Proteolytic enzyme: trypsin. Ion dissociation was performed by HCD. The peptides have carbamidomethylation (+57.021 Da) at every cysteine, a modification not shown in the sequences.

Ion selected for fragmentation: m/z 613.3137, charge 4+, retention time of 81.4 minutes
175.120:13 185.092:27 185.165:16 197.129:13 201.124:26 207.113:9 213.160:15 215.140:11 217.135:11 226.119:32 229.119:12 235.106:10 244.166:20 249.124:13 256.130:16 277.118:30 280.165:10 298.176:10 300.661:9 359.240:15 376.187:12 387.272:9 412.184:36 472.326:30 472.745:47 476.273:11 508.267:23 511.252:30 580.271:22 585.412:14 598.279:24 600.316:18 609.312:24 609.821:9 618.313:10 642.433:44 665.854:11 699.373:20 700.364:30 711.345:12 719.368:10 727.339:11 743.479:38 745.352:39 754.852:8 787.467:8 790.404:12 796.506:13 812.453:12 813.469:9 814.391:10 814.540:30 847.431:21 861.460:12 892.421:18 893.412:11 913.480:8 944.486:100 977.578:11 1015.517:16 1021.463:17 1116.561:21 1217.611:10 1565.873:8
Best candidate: PQGEVSFFEVLTTAPFSHELSK (very high)
Chemical formula: C113H168N26O35
Theoretical neutral mass: 2449.2165 Da
Intensity explained: 60%
Cleavages seen: 15 of 21
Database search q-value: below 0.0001
Observed mass: 2449.226 Da
Order not fixed by the main ion series: P1-Q2, G3-E4, S17-H18, E19-K22
Fragment ions: [(476.273, "y_4+"), (700.364, "y_6+"), (847.431, "y_7+"), (944.486, "y_8+"), (472.745, "y_8++"), (1015.517, "y_9+"), (508.267, "y_9++"), (1116.561, "y_10+"), (1217.611, "y_11+"), (609.312, "y_11++"), (665.854, "y_12++"), (226.119, "b_2+"), (412.184, "b_4+"), (511.252, "b_5+"), (598.279, "b_6+"), (745.352, "b_7+"), (892.421, "b_8+"), (1021.463, "b_9+"), (580.271, "b_6-H2O+"), (727.339, "b_7-H2O+"), (185.165, "internal VL-CO"), (197.129, "internal LT-H2O"), (201.124, "internal LS"), (207.113, "internal SF-CO"), (213.160, "internal VL"), (215.140, "internal LT"), (229.119, "internal EV"), (235.106, "internal SF"), (249.124, "internal FE-CO"), (277.118, "internal FE"), (376.187, "internal FEV"), (711.345, "internal PFSHEL")]
Probable co-eluting peptide: VGLTNYAAAYATGLLLAR (3+, m/z 613.34): y_1+ 175.120, y_3+ 359.240, y_4+ 472.326, y_5+ 585.412, y_6+ 642.433, b_7+ 719.368, y_7+ 743.479, b_8+ 790.404, y_9+ 977.578